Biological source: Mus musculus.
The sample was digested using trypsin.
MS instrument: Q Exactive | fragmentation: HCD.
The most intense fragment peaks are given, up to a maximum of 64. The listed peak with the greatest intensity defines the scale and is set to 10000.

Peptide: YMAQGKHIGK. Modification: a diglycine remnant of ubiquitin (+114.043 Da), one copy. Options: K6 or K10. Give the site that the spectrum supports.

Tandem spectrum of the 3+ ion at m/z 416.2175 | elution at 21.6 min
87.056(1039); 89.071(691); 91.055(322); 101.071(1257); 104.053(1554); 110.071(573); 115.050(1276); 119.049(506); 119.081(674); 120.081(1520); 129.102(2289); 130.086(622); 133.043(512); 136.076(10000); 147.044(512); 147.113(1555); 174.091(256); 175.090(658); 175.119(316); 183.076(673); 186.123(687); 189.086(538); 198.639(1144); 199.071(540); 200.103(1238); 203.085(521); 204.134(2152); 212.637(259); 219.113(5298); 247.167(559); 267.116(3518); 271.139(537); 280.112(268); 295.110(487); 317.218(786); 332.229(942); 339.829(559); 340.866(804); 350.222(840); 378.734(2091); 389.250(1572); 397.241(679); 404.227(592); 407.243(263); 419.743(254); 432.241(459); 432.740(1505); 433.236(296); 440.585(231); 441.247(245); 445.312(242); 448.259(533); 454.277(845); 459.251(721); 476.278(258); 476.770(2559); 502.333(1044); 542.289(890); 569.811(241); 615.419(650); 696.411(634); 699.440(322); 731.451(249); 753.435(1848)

y_1 at 147.113, y_2 at 204.134 and y_4 at 454.277 can be explained by K6 but not by K10. The site is K6, and the peptide is written YMAQGK[+114.0429]HIGK.

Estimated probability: 0.99
Assignments:
immonium Q 101.071
immonium M 104.053
immonium H 110.071
y_1-H2O 129.102
y_1-NH3 130.086
immonium Y 136.076
y_1 147.113
int. MA-CO 175.090
y_2-H2O 186.123
int. AQ 200.103
int. MA 203.085
y_2 204.134
a_2 267.116
b_2 295.110
y_3 317.218
y_7-NH3++ 432.740
y_7++ 441.247
y_4 454.277
y_8++ 476.770
y_9++ 542.289
y_5 696.411
y_6 753.435